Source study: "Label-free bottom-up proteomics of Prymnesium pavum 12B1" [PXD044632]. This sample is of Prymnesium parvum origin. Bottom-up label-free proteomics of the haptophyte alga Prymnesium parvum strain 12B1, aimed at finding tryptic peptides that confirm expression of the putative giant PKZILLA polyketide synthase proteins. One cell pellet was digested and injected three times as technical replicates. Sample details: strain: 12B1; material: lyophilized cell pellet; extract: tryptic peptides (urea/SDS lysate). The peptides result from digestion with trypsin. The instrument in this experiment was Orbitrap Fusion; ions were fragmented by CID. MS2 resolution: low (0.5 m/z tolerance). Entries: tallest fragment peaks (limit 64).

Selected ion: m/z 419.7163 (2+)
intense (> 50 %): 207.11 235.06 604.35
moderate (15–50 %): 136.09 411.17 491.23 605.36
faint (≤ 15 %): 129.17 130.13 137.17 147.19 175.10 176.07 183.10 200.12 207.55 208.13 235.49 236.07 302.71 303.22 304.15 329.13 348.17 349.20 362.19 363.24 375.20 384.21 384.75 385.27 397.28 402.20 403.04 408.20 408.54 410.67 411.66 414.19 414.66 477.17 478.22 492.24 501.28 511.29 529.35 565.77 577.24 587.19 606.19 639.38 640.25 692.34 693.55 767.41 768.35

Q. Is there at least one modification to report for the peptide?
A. None to report.

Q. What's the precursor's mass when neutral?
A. Subtract 1.00728 from the m/z and multiply the result by 2: 837.418 Da.

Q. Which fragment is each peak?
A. 147.19 y1, 362.19 y3, 491.23 y4, 604.35 y5, 302.71 y5++, 384.21 y6++, 235.06 b2, 348.17 b3, 477.17 b4, 692.34 b6, 129.17 y1-H2O, 207.11 a2, 410.67 precursor-H2O++, 136.09 imm(Y), 363.24 y3 isotope, 492.24 y4 isotope, 605.36 y5 isotope

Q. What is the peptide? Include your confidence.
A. AYIESQK
Estimated confidence: near certain

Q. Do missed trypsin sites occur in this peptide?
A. No missed cleavages.

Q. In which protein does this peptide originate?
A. HP domain-containing protein (AB1Y20_017897, A0AB34JQ23), residues 694 to 700.

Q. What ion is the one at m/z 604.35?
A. m/z 604.35 is due to y5, that is, the last 5 residues (IESQK), charge 1+.

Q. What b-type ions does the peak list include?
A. b2, b3, b4 and b6.